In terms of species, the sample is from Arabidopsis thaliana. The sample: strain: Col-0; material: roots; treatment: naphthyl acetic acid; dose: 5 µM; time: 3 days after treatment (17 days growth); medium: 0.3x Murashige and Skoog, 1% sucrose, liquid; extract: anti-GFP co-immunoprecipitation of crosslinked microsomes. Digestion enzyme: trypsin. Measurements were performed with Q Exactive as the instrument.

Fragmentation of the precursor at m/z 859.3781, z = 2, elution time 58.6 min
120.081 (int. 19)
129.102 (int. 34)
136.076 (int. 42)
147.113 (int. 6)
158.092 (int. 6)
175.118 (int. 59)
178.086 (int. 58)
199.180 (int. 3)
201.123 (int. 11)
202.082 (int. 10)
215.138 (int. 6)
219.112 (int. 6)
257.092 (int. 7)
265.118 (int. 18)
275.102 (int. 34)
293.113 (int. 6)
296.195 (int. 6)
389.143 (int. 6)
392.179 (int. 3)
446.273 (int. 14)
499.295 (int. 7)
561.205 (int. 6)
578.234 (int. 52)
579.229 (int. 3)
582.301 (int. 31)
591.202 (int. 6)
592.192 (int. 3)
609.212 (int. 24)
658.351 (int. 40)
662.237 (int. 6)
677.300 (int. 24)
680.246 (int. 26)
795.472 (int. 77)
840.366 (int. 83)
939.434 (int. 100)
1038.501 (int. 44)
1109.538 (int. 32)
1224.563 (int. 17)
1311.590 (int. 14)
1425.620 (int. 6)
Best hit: (+42.01)-YSNSDAVVYVGC(+57.02)GER [strong, 85%]; else anything else [very weak, 15%]
Molecular formula: C72H108N20O27S
Precursor error: +0.2 ppm
Precursor neutral mass: 1716.742 Da
Stretches of unproven order: Y1-S2, G11-E14
Marked peaks: [(175.118, "y1"), (578.234, "y5"), (677.300, "y6"), (840.366, "y7"), (939.434, "y8"), (1038.501, "y9"), (1109.538, "y10"), (1224.563, "y11"), (1311.590, "y12"), (293.113, "b2"), (609.212, "b5"), (680.246, "b6"), (158.092, "y1-NH3"), (561.205, "y5-NH3"), (275.102, "b2-H2O"), (389.143, "b3-H2O"), (591.202, "b5-H2O"), (592.192, "b5-NH3"), (662.237, "b6-H2O"), (178.086, "a1"), (265.118, "a2"), (202.082, "int(SN)"), (136.076, "Imm-Y")]